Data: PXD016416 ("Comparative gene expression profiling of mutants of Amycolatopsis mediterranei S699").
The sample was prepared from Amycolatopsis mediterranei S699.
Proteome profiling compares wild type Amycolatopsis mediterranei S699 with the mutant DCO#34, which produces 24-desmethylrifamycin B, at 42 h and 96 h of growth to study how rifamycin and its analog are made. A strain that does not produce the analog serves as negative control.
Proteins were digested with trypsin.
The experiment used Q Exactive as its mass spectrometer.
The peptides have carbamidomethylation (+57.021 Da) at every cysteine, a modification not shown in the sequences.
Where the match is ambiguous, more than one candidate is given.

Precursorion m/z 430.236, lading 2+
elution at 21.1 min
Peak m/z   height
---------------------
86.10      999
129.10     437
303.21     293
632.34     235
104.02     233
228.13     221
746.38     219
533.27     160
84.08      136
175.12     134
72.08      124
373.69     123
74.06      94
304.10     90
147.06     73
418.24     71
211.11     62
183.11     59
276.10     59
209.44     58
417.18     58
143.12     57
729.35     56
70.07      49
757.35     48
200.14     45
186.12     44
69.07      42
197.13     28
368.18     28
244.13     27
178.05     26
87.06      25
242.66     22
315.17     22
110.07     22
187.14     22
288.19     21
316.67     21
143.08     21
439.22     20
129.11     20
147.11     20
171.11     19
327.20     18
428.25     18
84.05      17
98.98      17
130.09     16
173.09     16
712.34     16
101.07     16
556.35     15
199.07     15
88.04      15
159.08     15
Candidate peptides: {"INVDDKR": "99%"}
PTMs: none
Formula: C35H62N12O13
Matched intensity: 62%
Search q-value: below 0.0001
Organism: Amycolatopsis mediterranei
Fragment assignments: {"imm L/I": 86.10, "y2": 303.21, "y5": 632.34, "b2": 228.13, "y6": 746.38, "y4": 533.27, "imm K-NH3": 84.08, "y1": 175.12, "imm V": 72.08, "y6^2": 373.69, "y3": 418.24, "b2-NH3": 211.11, "y6-NH3": 729.35, "a2": 200.14, "internal-DK": 244.13, "imm N": 87.06, "y5^2": 316.67, "imm R": 129.11, "b3": 327.20, "imm D": 88.04}